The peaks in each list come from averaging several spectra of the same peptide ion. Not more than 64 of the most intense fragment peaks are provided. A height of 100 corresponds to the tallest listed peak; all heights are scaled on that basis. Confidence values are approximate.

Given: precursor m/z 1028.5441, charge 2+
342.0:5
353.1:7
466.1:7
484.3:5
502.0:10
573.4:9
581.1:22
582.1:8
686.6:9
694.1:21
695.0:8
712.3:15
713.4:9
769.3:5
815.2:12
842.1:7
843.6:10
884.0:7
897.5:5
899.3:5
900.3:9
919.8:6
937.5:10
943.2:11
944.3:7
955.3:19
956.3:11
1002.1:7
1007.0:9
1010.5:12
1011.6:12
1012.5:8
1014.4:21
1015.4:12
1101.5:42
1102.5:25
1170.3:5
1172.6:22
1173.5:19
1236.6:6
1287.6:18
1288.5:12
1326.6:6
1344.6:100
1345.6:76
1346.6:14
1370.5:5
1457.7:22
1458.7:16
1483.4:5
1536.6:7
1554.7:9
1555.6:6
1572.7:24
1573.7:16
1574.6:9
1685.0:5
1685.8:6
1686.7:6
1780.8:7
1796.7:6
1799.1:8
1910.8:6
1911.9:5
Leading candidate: EQILDIGDASAQELAEILK
Confidence: 99%
Formula: C89H150N22O33
Matched intensity: 70%
Source protein: Phosphoglycerate kinase (pgk, P0A799)
Location: 281-299
Residues whose order the peaks leave open: E1-I3, A11-E13, E16-I17, L18-K19
Marked peaks: 1344.6 [y(13)], 1345.6 [y(13) M+1], 1101.5 [y(10)], 1102.5 [y(10) M+1], 1572.7 [y(15)], 581.1 [b(5)-H2O], 1172.6 [y(11)], 1457.7 [y(14)], 1014.4 [y(9)], 955.3 [b(9)], 1173.5 [y(11) M+1], 1287.6 [y(12)], 1458.7 [y(14) M+1], 1573.7 [y(15) M+1], 712.3 [b(6)], 1015.4 [y(9) M+1], 1288.5 [y(12) M+1], 956.3 [b(9) M+1], 843.6 [y(16)^2+], 937.5 [b(9)-H2O], 1554.7 [b(15)], 573.4 [y(5)], 713.4 [b(6) M+1], 1536.6 [b(15)-H2O], 353.1 [b(3)-H2O], 466.1 [b(4)-H2O], 1780.8 [y(17)-H2O], 1685.8 [y(16)], 1796.7 [b(17)], 1326.6 [y(13)-H2O], 1686.7 [y(16) M+1], 769.3 [b(7)], 1370.5 [b(13)]

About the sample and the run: In terms of species, the sample is from Escherichia coli. The method of fragmentation was CID. Low-resolution MS/MS; allow 0.5 m/z on fragment masses.